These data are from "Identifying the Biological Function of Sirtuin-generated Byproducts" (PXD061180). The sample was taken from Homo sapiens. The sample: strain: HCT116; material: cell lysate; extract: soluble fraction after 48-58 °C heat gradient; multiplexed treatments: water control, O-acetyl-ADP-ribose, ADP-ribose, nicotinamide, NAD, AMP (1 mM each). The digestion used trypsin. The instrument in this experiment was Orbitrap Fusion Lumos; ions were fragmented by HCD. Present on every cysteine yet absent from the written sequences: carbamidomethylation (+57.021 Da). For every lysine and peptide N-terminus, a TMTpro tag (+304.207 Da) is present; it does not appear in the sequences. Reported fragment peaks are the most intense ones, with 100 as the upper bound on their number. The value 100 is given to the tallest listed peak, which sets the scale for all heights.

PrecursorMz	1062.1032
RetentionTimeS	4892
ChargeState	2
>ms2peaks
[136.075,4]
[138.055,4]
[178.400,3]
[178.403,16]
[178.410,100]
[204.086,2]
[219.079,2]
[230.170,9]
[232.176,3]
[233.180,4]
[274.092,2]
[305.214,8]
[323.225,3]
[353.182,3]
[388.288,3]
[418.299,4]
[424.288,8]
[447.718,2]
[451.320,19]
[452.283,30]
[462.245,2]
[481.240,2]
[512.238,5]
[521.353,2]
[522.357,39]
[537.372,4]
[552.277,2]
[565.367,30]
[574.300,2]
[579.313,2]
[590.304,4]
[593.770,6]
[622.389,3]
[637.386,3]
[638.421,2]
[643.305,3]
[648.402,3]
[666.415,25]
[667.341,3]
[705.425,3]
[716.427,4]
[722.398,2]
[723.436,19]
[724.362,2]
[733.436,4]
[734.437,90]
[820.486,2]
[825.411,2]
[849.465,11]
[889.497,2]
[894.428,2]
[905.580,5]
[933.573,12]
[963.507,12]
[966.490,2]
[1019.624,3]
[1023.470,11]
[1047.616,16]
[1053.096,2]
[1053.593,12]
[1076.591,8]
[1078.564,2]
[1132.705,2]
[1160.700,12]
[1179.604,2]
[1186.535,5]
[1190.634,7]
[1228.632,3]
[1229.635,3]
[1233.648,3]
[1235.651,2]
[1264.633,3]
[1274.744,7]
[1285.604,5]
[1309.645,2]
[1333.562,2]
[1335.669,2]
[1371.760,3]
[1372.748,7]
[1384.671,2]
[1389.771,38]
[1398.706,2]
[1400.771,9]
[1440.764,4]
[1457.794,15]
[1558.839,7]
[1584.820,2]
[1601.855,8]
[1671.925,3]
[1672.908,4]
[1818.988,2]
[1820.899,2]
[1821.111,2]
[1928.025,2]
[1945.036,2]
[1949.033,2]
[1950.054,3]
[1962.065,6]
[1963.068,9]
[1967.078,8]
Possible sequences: {"FLTGPLNLNDPDAK": "high, 99%"}
Theoretical neutral mass: 2122.1920 Da | Mass error: -0.0 ppm | Matched intensity: 62% | Cleavages seen: 13 of 13 | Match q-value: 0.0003 | Observed mass: 2122.192 Da | Order not shown by the fragments: none
Peaks accounted for: 305.214 is tag ion | 424.288 is a1 | 451.320 is y1 | 452.283 is b1 | 522.357 is y2 | 537.372 is a2 | 565.367 is b2 | 637.386 is y3 | 638.421 is a3 | 648.402 is b3-H2O | 666.415 is b3 | 667.341 is internal-PLNLND | 705.425 is b4-H2O | 716.427 is y4-H2O | 723.436 is b4 | 734.437 is y4 | 820.486 is b5 | 849.465 is y5 | 905.580 is a6 | 933.573 is b6 | 963.507 is y6 | 1019.624 is a7 | 1047.616 is b7 | 1053.096 is parent-H2O++ | 1053.593 is parent-NH3++ | 1076.591 is y7 | 1132.705 is a8 | 1160.700 is b8 | 1190.634 is y8 | 1274.744 is b9 | 1371.760 is b10-H2O | 1372.748 is b10-NH3 | 1389.771 is b10 | 1400.771 is y10 | 1440.764 is y11-NH3 | 1457.794 is y11 | 1558.839 is y12 | 1584.820 is b12-NH3 | 1601.855 is b12 | 1671.925 is y13